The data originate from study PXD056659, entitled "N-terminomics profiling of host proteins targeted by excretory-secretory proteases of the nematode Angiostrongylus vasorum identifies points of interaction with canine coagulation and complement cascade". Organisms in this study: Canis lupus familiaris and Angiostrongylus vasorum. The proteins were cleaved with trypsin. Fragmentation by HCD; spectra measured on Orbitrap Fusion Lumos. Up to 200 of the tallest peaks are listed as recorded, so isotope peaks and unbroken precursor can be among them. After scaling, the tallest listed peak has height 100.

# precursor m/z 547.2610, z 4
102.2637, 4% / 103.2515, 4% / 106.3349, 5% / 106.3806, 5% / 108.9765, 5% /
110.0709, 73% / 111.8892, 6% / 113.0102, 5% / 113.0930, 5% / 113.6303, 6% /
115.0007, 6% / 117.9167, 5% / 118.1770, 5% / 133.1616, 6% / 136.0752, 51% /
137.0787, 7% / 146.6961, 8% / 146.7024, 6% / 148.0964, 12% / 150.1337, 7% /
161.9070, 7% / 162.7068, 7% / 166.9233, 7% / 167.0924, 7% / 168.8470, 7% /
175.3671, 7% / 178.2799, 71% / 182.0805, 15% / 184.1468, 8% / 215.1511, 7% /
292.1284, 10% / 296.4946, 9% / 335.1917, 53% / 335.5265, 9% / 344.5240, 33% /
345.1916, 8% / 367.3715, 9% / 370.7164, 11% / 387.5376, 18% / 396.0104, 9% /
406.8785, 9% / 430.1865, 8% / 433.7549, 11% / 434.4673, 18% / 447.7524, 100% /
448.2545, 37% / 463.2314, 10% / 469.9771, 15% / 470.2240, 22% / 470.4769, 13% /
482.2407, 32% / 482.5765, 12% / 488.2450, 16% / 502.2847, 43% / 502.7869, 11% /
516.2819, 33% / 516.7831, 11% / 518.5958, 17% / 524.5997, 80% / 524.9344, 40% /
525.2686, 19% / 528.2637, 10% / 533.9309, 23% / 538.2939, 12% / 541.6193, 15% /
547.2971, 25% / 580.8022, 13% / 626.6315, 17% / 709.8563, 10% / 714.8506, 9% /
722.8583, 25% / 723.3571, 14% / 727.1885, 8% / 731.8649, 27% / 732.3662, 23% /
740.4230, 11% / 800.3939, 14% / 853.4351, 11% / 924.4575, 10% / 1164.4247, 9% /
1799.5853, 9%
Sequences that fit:
1. (tmt)-RPGAEPGHEGSTGHYNQY - 0.75
2. something unlisted - 0.25
Matched peaks:
ion	m/z
immonium H	110.0709
immonium Y	136.0752
immonium Y isotope	137.0787
y1	182.0805
y2-H2O	292.1284
b8+++	344.5240
b5++	370.7164
b9+++	387.5376
b7++	447.7524
b7++ isotope	448.2545
b13+++	488.2450
b8++	516.2819
b8++ isotope	516.7831
b14+++	533.9309
b9++	580.8022
b13-H2O++	722.8583
b13-H2O++ isotope	723.3571
b13++	731.8649
b13++ isotope	732.3662
b5	740.4230
b14++	800.3939